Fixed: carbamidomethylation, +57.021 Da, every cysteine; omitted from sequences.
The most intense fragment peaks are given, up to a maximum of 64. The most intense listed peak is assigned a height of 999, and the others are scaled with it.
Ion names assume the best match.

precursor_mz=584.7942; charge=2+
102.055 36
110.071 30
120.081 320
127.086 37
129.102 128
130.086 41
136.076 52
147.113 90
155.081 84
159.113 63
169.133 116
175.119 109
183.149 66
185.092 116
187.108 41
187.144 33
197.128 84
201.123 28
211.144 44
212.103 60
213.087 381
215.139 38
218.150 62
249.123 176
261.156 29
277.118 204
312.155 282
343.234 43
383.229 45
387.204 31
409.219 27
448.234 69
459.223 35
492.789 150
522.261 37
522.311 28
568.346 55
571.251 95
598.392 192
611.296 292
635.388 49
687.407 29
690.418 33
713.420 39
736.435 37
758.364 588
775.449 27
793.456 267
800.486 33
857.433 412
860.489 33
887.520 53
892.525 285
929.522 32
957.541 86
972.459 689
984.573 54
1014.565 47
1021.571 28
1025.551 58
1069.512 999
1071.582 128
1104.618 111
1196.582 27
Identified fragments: 120.081 -> immonium F; 136.076 -> immonium Y; 169.133 -> a2; 175.119 -> y1; 185.092 -> internal-PD-CO; 197.128 -> b2; 213.087 -> internal-PD; 312.155 -> b3; 448.234 -> y3; 459.223 -> internal-PDVF; 611.296 -> y4; 758.364 -> y5; 857.433 -> y6; 972.459 -> y7; 1069.512 -> y8
Candidate: VPDVFYCLR, 99%
Modified residues: only the fixed ones
Chemical formula: C54H81N13O14S
Calculated monoisotopic mass: 1167.5747 Da
Precursor error: -0.7 ppm
Intensity explained: 57%
Backbone bonds with an ion: 7 of 8

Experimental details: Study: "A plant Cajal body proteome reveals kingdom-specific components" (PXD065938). Sample from Nicotiana benthamiana. Experimental condition: material: leaf nuclear fractions and isolated Cajal bodies; extract: fluorescence-activated sorted nuclei and particles, crosslink reversed; method: label-free, Orbitrap Exploris 480, top20 HCD; pooled peak list. The protease used was trypsin. The software merged each recognised isotope cluster into one peak at charge 1.